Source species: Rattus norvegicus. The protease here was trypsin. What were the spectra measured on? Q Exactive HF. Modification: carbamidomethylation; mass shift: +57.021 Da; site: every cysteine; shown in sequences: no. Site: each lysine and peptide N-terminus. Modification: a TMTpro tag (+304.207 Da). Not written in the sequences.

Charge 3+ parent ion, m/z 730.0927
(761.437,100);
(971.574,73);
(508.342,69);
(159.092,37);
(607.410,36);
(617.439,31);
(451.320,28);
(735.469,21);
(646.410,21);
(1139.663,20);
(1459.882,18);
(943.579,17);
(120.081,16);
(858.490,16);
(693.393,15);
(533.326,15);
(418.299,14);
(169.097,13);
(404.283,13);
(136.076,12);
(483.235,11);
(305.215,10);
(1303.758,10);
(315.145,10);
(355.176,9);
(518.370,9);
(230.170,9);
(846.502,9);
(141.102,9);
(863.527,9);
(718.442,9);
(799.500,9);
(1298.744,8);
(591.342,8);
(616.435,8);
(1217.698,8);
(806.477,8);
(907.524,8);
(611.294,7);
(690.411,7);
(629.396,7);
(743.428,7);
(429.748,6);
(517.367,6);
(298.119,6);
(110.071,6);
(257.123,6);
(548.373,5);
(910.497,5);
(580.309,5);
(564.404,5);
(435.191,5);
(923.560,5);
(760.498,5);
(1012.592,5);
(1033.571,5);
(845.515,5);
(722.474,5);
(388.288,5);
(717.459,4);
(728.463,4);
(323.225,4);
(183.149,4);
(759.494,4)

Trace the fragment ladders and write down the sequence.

The 3+ precursor at m/z 730.0927 corresponds to a neutral mass of 2187.256 Da.

In the y series, reading runs from the C-terminus and begins at water plus a proton (19.018):
y1 451.320: +432.302 = K(+304.21)
y2 508.342: +57.022 = G
y3 607.410: +99.068 = V
y4 735.469: +128.059 = Q
y5 863.527: +128.058 = Q
y(n) 1217.698: +354.171 = a stretch that the mass alone does not identify
Whole peptide (MH+) minus the last y ion: 970.57 = a stretch that the mass alone does not identify

The b ladder begins at 1.007 (a proton) and is read from the N-terminus:
b1 404.283: +403.276 = V with the terminal +304.21
b2 533.326: +129.043 = E
b3 646.410: +113.084 = L/I
b4 761.437: +115.027 = D
b5 858.490: +97.053 = P
b6 971.574: +113.084 = L/I
b8 1139.663: +168.089 = a gap that may be A + P (this step gives no order)

Joining the ladders at b 1139.663 and y 863.527: 186.08 = W

So far the sequence reads VELDPL{168.089}WQQVGK, with masses in place of the unread parts. Mass does not tell L from I, so L stands for either.

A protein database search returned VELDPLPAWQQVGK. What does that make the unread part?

168.089 Da is PA, whose residues add up to 168.090.
Whole peptide: calculated 2187.255 Da, measured 2187.256.

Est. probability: 99%
Fragment assignments: 761.437: b4; 971.574: b6; 508.342: y2; 159.092: W immonium; 607.410: y3; 451.320: y1; 735.469: y4; 646.410: b3; 1139.663: b8; 943.579: a6; 858.490: b5; 533.326: b2; 169.097: int(PA); 404.283: b1; 483.235: int(PAWQ); 305.215: intact tag; 315.145: int(WQ); 355.176: int(PAW); 846.502: y5-NH3; 141.102: int(PA-CO); 863.527: y5; 718.442: y4-NH3; 1217.698: y8; 611.294: int(PAWQQ); 743.428: b4-H2O; 257.123: int(QQ); 717.459: y4-H2O